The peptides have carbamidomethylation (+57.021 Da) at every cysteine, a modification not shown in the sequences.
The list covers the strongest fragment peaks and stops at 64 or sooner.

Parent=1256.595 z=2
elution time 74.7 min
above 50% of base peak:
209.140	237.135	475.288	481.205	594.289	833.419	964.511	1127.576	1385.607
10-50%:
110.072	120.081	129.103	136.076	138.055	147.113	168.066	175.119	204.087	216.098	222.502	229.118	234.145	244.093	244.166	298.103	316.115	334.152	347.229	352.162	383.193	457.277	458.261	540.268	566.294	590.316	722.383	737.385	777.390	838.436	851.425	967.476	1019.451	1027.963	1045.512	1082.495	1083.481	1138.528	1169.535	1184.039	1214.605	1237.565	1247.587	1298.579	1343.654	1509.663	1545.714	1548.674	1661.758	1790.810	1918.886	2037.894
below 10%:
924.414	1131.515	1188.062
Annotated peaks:
| m/z | ion |
|---|---|
| 594.289 | b5 |
| 964.511 | b8 |
| 481.205 | b4 |
| 475.288 | y4 |
| 237.135 | b2 |
| 833.419 | b7-H2O |
| 1127.576 | b9 |
| 1385.607 | y12 |
| 209.140 | a2 |
| 1548.674 | y13 |
| 110.072 | imm. H |
| 1247.587 | precursor-H2O++ |
| 1083.481 | b18++ |
| 352.162 | b3 |
| 722.383 | b6 |
| 566.294 | a5 |
| 590.316 | y5 |
| 234.145 | y2 |
| 1169.535 | y10 |
| 851.425 | b7 |
| 967.476 | y8 |
| 1661.758 | y14 |
| 1019.451 | b17++ |
| 129.103 | y1-H2O |
| 1918.886 | y16 |
| 347.229 | y3 |
| 334.152 | b3-H2O |
| 1790.810 | y15 |
| 838.436 | y7 |
| 458.261 | y4-NH3 |
| 216.098 | internal-DQ-CO |
| 147.113 | y1 |
| 1545.714 | b13 |
| 1138.528 | y19++ |
| 737.385 | y6 |
| 1343.654 | b11 |
| 120.081 | imm. F |
| 1298.579 | y11 |
| 1214.605 | b10 |
| 244.093 | internal-DQ |
| 457.277 | y4-H2O |
| 136.076 | imm. Y |
| 1082.495 | y9 |
| 2037.894 | b17 |
| 1188.062 | y20++ |
| 1131.515 | b19-NH3++ |
Putative peptide: HVDEIKELYSESDETFDQISK (secure)
Modifications: none
Chemical formula: C109H166N26O42
Theoretical neutral mass: 2511.1653 Da
Share of listed intensity explained: 83%
Bond coverage: 20 of 20
From protein: Multimerin-2 (MMRN2, Q9H8L6)
Residues: 408-428
Neutral mass: 2511.175 Da
Order not fixed by the main ion series: none

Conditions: Derived from Homo sapiens. Conditions of this sample: material: bladder tissue; method: LC-MS/MS, Q Exactive HF. Proteins were digested with trypsin. Fragmentation used: HCD.